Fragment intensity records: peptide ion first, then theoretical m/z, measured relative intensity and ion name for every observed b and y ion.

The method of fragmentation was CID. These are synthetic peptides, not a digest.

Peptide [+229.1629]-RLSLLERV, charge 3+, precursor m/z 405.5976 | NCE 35
274.19 12 y2
386.27 100 b1
471.30 31 b6²⁺
516.31 12 y4

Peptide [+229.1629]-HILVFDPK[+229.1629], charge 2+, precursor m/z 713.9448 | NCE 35
367.23 6 b1
376.28 7 y1
473.33 100 y2
474.29 14 y6²⁺
480.31 8 b2
588.36 3 y3
593.40 9 b3
692.47 14 b4
735.42 5 y4
834.49 4 y5
839.53 5 b5
947.58 8 y6
954.56 80 b6
1051.61 1 b7
1060.66 4 y7

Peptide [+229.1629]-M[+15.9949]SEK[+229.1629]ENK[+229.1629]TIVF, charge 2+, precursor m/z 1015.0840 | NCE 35
464.24 9 b2
540.32 2 y7²⁺
718.95 14 y8²⁺
775.94 18 b7²⁺
783.47 5 y9²⁺
826.98 38 y10²⁺
836.54 16 y5
883.01 100 b9²⁺
932.54 98 b10²⁺
950.54 30 b4
1079.58 12 b5
1193.62 2 b6
1436.89 7 y8
1652.96 4 y10

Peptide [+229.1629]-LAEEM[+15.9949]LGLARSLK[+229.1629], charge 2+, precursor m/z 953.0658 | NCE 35
343.25 45 b1
376.28 96 y1
414.29 30 b2
458.81 8 y6²⁺
487.32 6 y7²⁺
489.36 28 y2
543.33 83 b3
543.86 25 y8²⁺
576.39 57 y3
617.38 30 y9²⁺
665.37 8 b10²⁺
672.38 100 b4
681.90 51 y10²⁺
708.89 9 b11²⁺
732.49 38 y4
746.42 9 y11²⁺
765.43 30 b12²⁺
781.94 42 y12²⁺
803.53 60 y5
819.41 38 b5
916.61 43 y6
932.50 55 b6
973.64 79 y7
989.52 9 b7
1086.72 36 y8
1102.60 25 b8
1173.64 21 b9
1233.76 36 y9
1329.74 17 b10
1362.80 32 y10
1416.77 8 b11
1491.84 21 y11
1529.86 42 b12
1562.88 43 y12

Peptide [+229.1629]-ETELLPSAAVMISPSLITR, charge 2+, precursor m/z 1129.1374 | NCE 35
359.21 4 b1
460.26 4 b2
589.37 33 y5
686.42 6 y6
702.39 48 b4
773.45 10 y7
815.47 59 b5
886.54 5 y8
899.51 1 y17²⁺
912.52 2 b6
999.56 3 b7
1017.58 11 y9
1070.59 4 b8
1116.64 3 y10
1141.63 4 b9
1187.68 6 y11
1240.70 7 b10
1258.72 4 y12
1345.75 4 y13
1371.74 5 b11
1442.80 100 y14
1484.82 5 b12
1555.89 13 y15
1571.86 3 b13
1668.97 6 y16
1798.01 2 y17
1899.06 3 y18